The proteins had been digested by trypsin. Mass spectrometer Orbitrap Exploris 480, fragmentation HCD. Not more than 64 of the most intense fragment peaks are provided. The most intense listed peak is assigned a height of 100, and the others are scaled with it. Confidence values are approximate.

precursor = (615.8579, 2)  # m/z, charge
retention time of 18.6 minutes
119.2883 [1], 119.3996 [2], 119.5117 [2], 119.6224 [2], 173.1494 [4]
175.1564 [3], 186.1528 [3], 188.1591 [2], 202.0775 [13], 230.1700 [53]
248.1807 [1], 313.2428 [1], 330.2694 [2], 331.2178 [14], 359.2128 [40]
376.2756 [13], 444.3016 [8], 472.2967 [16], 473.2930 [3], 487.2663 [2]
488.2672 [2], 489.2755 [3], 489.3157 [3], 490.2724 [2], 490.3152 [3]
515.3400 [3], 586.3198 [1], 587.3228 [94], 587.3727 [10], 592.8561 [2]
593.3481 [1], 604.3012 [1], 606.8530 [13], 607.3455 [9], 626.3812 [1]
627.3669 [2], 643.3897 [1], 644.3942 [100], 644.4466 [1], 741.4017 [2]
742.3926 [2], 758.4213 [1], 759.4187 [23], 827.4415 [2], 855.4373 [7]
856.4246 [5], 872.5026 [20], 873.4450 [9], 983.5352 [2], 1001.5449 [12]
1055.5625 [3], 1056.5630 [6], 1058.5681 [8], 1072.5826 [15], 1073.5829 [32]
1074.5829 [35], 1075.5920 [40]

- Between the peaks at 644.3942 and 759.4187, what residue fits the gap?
  Gap: 115.0245 | Match: aspartate (D) | Residue mass: 115.0269

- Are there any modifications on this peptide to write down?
  Yes, the peptide carries a TMT 6/10/11-plex tag on the N-terminus and a TMT 6/10/11-plex tag on K7.

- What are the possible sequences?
    (tmt)-EIDGPNK(tmt) (confident)

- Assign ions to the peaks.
  whole tag (230.1700) | a1 (331.2178) | b1 (359.2128) | y1 (376.2756) | a2 (444.3016) | b2 (472.2967) | y2-NH3 (473.2930) | y2 (490.3152) | b3 (587.3228) | y3 (587.3727) | precursor-H2O^2+ (606.8530) | precursor-NH3^2+ (607.3455) | y4-H2O (626.3812) | y4-NH3 (627.3669) | y4 (644.3942) | b5 (741.4017) | y5-NH3 (742.3926) | y5 (759.4187) | a6 (827.4415) | b6 (855.4373) | y6 (872.5026)

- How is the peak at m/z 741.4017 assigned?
  It is b5 at m/z 741.4017: the first 5 residues (EIDGP), charge 1+.

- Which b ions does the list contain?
  b1, b2, b3, b5 and b6.